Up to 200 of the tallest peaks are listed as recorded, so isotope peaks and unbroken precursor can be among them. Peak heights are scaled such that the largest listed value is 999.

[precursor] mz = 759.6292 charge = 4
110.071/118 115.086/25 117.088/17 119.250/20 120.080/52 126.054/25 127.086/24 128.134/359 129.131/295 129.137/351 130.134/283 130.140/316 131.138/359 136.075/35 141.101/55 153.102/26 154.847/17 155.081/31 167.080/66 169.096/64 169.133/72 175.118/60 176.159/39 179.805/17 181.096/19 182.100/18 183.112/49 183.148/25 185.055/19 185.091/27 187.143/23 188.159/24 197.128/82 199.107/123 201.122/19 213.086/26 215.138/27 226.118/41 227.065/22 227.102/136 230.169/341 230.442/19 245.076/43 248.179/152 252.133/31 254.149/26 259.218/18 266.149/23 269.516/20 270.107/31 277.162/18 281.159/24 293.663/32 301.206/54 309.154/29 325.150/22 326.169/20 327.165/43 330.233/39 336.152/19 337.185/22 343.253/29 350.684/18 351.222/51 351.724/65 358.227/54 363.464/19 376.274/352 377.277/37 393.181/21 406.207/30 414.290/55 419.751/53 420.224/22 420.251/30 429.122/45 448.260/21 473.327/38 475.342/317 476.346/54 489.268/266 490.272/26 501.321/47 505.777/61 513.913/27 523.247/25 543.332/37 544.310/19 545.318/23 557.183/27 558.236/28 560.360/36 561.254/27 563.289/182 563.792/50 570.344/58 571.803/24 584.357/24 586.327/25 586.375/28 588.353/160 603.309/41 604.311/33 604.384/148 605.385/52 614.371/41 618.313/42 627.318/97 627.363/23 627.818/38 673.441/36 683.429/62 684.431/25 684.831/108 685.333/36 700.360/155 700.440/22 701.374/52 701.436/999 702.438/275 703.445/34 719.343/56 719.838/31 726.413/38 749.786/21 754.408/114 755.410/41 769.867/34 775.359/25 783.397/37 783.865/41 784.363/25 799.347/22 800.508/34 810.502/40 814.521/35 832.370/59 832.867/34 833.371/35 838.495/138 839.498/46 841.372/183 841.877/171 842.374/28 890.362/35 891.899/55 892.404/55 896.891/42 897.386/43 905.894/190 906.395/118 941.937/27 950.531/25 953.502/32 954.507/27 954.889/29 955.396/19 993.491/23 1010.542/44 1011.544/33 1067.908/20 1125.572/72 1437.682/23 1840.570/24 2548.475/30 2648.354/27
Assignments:
* 110.071 = immonium H
* 128.134 = tag reporter
* 129.131 = tag reporter
* 129.137 = tag reporter
* 130.134 = tag reporter
* 130.140 = tag reporter
* 131.138 = tag reporter
* 183.112 = int LS-H2O
* 187.143 = int LT-CO
* 197.128 = int LT-H2O
* 199.107 = int PE-CO
* 201.122 = int LS
* 215.138 = int LT
* 227.065 = int ED-H2O
* 227.102 = int PE
* 230.169 = tag ion
* 245.076 = int ED
* 301.206 = b1
* 326.169 = int PEV
* 351.222 = y4++
* 376.274 = y1
* 377.277 = y1 iso1
* 414.290 = b2
* 419.751 = b6++
* 420.251 = b6++ iso1
* 448.260 = b7++
* 473.327 = a3
* 475.342 = y2
* 476.346 = y2 iso1
* 501.321 = b3
* 505.777 = b8++
* 560.360 = a4
* 563.289 = b9++
* 563.792 = b9++ iso1
* 570.344 = b4-H2O
* 586.375 = y3-H2O
* 588.353 = b4
* 604.384 = y3
* 605.385 = y3 iso1
* 618.313 = b10-H2O++
* 627.318 = b10++
* 627.818 = b10++ iso1
* 673.441 = a5
* 683.429 = b5-H2O
* 684.431 = b5-H2O iso1
* 684.831 = b11++
* 685.333 = b11++ iso1
* 701.436 = b5
* 702.438 = b5 iso1
* 703.445 = b5 iso2
* 719.343 = b12-H3PO4++
* 719.838 = b12-H3PO4++ iso1
* 783.865 = b13-H3PO4++
* 784.363 = b13-H3PO4++ iso1
* 810.502 = a6
* 814.521 = y5
* 838.495 = b6
* 839.498 = b6 iso1
* 841.372 = b14-H3PO4++
* 841.877 = b14-H3PO4++ iso1
* 842.374 = b14-H3PO4++ iso2
* 890.362 = b14++
* 905.894 = b15-H3PO4++
* 906.395 = b15-H3PO4++ iso1
* 954.889 = b15++
* 955.396 = b15++ iso1
* 1010.542 = b8
* 1011.544 = b8 iso1
* 1125.572 = b9
* 1437.682 = b12-H3PO4
Match: (tmt)-ALSSLHGDDQDS(ph)EDEVLTIPEVK(tmt) - very strong, 99%
Modified residues: a TMT 6/10/11-plex tag on the N-terminus, phosphorylation on S12 and a TMT 6/10/11-plex tag on K23
Elemental formula: C121[13C]8H210N29[15N]2O50P
Calculated mass: 3034.4790 Da
Share of listed intensity explained: 69%
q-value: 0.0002
Neutral mass: 3034.488 Da
Residues the ladder does not order: S12-D14, V16-T18

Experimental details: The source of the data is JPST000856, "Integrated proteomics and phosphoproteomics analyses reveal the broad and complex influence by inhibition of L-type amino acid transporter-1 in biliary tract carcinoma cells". Sample species: Homo sapiens. Conditions of this sample: strain: KKU-213; material: biliary tract cancer cells; extract: IMAC phosphopeptide enrichment. Proteins were digested with trypsin. Instrument = Q Exactive.